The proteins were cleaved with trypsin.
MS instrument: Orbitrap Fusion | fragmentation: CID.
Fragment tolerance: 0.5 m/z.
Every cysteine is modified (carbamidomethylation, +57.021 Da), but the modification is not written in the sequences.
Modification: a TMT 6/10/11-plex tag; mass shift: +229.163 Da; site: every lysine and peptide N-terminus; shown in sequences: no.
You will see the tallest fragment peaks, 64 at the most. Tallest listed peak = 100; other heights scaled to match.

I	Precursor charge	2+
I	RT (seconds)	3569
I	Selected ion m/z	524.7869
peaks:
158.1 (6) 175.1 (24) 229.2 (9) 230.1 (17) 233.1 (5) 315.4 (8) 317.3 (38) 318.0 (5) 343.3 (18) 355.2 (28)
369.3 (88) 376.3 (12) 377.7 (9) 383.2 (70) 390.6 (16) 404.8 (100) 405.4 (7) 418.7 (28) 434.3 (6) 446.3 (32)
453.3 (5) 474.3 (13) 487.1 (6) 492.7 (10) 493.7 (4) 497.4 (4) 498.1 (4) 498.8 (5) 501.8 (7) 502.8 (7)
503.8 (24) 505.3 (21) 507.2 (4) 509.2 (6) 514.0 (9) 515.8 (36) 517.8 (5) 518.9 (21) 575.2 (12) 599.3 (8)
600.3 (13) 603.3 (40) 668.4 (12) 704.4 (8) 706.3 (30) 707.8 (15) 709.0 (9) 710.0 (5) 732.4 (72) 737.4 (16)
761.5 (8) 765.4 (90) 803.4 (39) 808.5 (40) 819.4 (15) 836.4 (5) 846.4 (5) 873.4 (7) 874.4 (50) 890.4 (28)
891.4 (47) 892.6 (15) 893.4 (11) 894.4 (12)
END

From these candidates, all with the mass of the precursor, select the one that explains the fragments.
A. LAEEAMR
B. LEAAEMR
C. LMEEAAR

C, which is LMEEAAR.

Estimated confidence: very high, 99%
Marked peaks: 158.1 y1-NH3+; 175.1 y1+; 315.4 a1+; 317.3 y3+; 343.3 b1+; 446.3 y4+; 474.3 b2+; 515.8 parent-H2O++; 575.2 y5+; 603.3 b3+; 704.4 a4+; 706.3 y6+; 732.4 b4+; 803.4 b5+; 846.4 a6+; 874.4 b6+